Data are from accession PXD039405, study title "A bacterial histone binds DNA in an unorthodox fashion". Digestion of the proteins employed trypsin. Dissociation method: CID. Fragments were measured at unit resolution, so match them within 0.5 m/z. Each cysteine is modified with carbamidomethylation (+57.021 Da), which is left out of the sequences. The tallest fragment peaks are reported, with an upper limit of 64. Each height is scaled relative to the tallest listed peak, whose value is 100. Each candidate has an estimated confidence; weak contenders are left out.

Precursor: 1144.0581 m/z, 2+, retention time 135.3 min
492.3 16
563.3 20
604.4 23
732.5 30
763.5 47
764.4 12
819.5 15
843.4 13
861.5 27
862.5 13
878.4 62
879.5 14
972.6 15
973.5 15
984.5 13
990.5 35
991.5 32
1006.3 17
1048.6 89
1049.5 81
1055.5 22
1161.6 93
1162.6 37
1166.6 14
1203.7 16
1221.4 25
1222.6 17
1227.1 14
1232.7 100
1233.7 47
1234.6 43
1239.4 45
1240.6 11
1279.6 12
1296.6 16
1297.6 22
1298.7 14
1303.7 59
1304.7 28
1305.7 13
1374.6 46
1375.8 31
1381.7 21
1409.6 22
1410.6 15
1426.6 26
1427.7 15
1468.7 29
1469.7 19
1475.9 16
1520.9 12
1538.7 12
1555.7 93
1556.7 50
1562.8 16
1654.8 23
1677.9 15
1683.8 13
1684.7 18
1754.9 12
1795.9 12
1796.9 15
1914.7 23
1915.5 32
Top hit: GSFLEVVSSM(ox)LMEEQTELNK 90%
Monoisotopic mass: 2286.0760 Da
Share of listed intensity explained: 32%
Backbone bonds with an ion: 9 of 19
Measured neutral mass: 2286.102 Da
Order taken from the database: G1-V6, E14-Q15, T16-K20
Matched peaks: 604.4 y5; 861.5 y7; 990.5 y8; 1234.6 y10; 1381.7 y11; 1468.7 y12; 1555.7 y13; 1654.8 y14; 819.5 b8; 1166.6 b11; 1297.6 b12; 1426.6 b13; 1683.8 b15; 843.4 y7-H2O; 972.6 y8-H2O; 973.5 y8-NH3; 1538.7 y13-NH3; 1279.6 b12-H2O; 732.5 y6 or b7; 862.5 y7 isotope; 1298.7 b12 isotope; 1427.7 b13 isotope; 1469.7 y12 isotope; 1556.7 y13 isotope